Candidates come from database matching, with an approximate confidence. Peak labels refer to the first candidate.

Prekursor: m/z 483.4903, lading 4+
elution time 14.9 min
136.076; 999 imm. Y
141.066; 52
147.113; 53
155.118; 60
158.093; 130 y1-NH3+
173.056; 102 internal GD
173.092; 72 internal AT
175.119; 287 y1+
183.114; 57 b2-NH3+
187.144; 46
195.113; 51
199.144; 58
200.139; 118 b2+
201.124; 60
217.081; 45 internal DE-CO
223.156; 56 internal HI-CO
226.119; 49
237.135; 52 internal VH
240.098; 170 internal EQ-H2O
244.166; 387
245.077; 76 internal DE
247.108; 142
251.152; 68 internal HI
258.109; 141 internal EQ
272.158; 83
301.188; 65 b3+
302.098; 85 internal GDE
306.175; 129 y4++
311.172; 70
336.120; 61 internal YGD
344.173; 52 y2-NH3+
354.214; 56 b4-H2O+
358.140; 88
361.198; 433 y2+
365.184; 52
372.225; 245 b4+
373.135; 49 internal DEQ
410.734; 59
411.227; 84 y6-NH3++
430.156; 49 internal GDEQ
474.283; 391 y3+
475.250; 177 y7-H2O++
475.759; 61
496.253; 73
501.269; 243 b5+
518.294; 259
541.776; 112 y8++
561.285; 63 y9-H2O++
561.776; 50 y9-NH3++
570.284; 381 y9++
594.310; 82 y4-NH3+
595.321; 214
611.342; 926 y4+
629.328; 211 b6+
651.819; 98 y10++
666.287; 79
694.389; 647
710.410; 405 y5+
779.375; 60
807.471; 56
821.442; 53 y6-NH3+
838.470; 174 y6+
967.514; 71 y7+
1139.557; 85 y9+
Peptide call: KATAEQYGDEQVHIWR
How sure: very high, 99%
Mods: none
Cleavages seen: 14 of 15
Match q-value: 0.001
Neutral mass: 1929.932 Da
Stretches of unproven order: K1-A2

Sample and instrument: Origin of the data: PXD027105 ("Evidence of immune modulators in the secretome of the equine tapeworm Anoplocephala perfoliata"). Sample details: organism: Anoplocephala perfoliata; material: excretory-secretory products (culture supernatant of adult worms); medium: supplemented DMEM; time: 5 h in vitro maintenance. The peptides come from proteins digested with trypsin. Data acquired on Q Exactive HF.